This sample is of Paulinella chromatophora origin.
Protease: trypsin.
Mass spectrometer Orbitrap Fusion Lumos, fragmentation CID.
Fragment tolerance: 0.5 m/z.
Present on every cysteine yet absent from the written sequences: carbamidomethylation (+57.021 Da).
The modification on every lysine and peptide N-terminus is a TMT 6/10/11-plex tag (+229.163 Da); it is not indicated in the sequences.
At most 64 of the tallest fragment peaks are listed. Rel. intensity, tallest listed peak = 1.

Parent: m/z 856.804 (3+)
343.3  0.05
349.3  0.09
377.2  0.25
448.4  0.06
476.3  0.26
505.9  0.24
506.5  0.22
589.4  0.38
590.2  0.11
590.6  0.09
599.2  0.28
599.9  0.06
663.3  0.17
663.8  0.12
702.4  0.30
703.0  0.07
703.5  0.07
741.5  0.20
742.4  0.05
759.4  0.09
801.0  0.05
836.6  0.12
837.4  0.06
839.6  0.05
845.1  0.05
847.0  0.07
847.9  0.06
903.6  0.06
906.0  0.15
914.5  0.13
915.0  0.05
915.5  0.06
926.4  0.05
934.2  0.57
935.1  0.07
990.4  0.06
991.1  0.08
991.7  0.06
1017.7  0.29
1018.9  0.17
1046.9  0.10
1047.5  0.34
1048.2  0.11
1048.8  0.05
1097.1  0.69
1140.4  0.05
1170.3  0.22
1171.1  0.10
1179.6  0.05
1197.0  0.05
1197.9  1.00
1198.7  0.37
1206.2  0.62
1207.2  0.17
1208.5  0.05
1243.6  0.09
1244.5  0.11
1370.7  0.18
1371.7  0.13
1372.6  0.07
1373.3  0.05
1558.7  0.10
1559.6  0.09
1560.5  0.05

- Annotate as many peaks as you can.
  741.5  y6
505.9  y8++
599.2  y10++
663.3  y11++
934.2  y17++
990.4  y18++
1047.5  y19++
377.2  b1
476.3  b2
589.4  b3
702.4  b4
759.4  b5
903.6  b7
1017.7  b8
1243.6  b10
1558.7  b13
836.6  b14++
914.5  b15++
1140.4  b19++
1197.9  b20++
1179.6  y10-NH3
349.3  a1
448.4  a2
590.2  b3 isotope
742.4  y6 isotope
1559.6  b13 isotope

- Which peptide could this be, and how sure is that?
  FVLIGSGNPEEGELRPQLLDR
Confidence in the match: 0.99
Other contenders: none found

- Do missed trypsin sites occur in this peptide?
  No, none.

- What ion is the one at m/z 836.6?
  At m/z 836.6: b14++, corresponding to the first 14 residues (FVLIGSGNPEEGEL), charge 2+.

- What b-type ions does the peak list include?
  b1, b2, b3, b4, b5, b7, b8, b10, b13, b14, b15, b19 and b20.

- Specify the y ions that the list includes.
  y6, y8, y10, y11, y17, y18 and y19.